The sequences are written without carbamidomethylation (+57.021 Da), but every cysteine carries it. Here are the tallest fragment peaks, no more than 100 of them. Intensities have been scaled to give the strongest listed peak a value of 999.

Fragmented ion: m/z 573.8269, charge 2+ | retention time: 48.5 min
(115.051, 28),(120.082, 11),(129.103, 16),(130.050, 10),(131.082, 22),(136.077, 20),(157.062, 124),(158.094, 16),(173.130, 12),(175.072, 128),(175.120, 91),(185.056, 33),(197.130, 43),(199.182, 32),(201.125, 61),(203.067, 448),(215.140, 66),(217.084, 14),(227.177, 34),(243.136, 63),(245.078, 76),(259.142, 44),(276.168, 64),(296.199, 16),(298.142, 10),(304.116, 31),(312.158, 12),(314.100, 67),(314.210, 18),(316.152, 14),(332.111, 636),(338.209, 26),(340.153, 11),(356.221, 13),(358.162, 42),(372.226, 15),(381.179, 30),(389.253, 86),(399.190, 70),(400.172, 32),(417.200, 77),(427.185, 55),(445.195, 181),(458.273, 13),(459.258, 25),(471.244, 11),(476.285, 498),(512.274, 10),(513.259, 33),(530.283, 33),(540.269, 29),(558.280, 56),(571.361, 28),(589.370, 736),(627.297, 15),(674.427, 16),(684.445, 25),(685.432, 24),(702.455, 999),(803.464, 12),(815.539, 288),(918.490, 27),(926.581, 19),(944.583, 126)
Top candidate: SDEILLSLTR
How sure: 99%
Other possibilities: none in contention
Error: +8.8 ppm
Protein match: Protein O-glucosyltransferase 3 (POGLUT3, Q7Z4H8)
Marked peaks: y1-NH3 158.094, internal LS-CO 173.130, a2 175.072, y1 175.120, b2-H2O 185.056, internal LT-H2O 197.130, internal IL-CO 199.182, internal LS 201.125, b2 203.067, internal LT 215.140, internal DE-CO 217.084, internal IL 227.177, internal EI 243.136, internal DE 245.078, y2-NH3 259.142, y2 276.168, internal LLS-H2O 296.199, a3 304.116, b3-H2O 314.100, internal LLS 314.210, b3 332.111, internal EIL-H2O 338.209, internal DEI-H2O 340.153, internal EIL 356.221, internal DEI 358.162, y3-NH3 372.226, y3 389.253, a4 417.200, b4-H2O 427.185, b4 445.195, y4-H2O 458.273, y4-NH3 459.258, internal DEIL 471.244, y4 476.285, a5 530.283, b5-H2O 540.269, b5 558.280, y5-H2O 571.361, y5 589.370, y6-H2O 684.445, y6-NH3 685.432, y6 702.455, y7 815.539, y8 944.583

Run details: In terms of species, the sample is from Homo sapiens. MS/MS fragmentation: HCD.